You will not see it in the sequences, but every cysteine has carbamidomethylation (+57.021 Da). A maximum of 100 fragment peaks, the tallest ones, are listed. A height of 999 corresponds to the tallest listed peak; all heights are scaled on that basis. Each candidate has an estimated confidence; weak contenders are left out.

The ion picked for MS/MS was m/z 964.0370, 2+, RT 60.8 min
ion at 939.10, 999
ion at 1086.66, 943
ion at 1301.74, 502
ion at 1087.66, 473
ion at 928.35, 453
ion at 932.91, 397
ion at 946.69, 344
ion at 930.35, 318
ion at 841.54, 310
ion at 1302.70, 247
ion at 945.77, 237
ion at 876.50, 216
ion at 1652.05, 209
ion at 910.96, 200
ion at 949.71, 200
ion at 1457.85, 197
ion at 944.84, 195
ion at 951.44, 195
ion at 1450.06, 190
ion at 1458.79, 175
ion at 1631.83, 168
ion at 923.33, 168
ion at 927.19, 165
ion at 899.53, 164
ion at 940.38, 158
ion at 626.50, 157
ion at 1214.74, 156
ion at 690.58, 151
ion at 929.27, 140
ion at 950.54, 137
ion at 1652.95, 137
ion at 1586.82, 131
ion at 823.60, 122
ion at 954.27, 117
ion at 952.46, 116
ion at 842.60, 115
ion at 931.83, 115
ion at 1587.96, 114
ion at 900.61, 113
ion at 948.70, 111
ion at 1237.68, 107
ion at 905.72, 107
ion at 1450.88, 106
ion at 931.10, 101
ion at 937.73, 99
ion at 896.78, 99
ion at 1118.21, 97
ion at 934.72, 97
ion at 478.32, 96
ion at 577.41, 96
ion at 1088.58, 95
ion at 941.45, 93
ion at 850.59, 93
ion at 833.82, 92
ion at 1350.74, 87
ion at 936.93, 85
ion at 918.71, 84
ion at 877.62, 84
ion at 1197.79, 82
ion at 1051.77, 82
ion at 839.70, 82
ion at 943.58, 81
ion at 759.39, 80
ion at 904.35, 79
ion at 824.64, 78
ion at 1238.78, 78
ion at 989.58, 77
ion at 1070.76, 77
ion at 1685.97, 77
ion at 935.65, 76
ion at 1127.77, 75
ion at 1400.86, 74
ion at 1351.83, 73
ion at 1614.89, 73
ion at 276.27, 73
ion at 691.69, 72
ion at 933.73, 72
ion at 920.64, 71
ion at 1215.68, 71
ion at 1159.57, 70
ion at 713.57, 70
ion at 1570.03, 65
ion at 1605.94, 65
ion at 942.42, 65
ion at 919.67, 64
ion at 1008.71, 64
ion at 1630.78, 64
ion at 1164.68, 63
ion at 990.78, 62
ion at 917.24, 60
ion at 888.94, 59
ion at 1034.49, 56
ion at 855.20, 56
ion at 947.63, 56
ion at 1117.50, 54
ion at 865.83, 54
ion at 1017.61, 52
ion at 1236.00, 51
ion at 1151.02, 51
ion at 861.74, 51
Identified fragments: 276.27: y2, 478.32: y4, 577.41: y5, 626.50: b6, 690.58: y6, 691.69: y6 iso1, 713.57: b7, 823.60: b8-H2O, 841.54: b8, 842.60: b8 iso1, 876.50: y7, 877.62: y7 iso1, 920.64: b9-H2O, 989.58: y8, 990.78: y8 iso1, 1051.77: b10, 1086.66: y9, 1087.66: y9 iso1, 1214.74: y10, 1215.68: y10 iso1, 1237.68: b11, 1238.78: b11 iso1, 1301.74: y11, 1302.70: y11 iso1, 1350.74: b12, 1351.83: b12 iso1, 1400.86: y12, 1457.85: y13, 1458.79: y13 iso1, 1586.82: y14, 1587.96: y14 iso1, 1652.05: b15, 1652.95: b15 iso1, 1685.97: y15
Proposed sequence: KIVEGVSQPIWLVSDTR - 99%
PTMs: none
Formula: C87H143N23O26
Intensity explained: 40%
Bond coverage: 13 of 16
Protein: Phosphomevalonate kinase (Pmvk, Q9D1G2)
Residues: 94-110
Residues whose order the peaks leave open: K1-I2, S14-D15, T16-R17

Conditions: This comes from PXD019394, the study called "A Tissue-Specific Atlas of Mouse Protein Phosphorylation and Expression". Origin (species): Mus musculus. Tissue protein extracts separated by SDS-PAGE (65 µg), gel slices digested in-gel with trypsin; phosphopeptides enriched by SCX fractionation and IMAC; LC-MS/MS on LTQ-Velos-Orbitrap. Protease: trypsin. Fragmentation type: CID. Fragment tolerance: 0.5 m/z.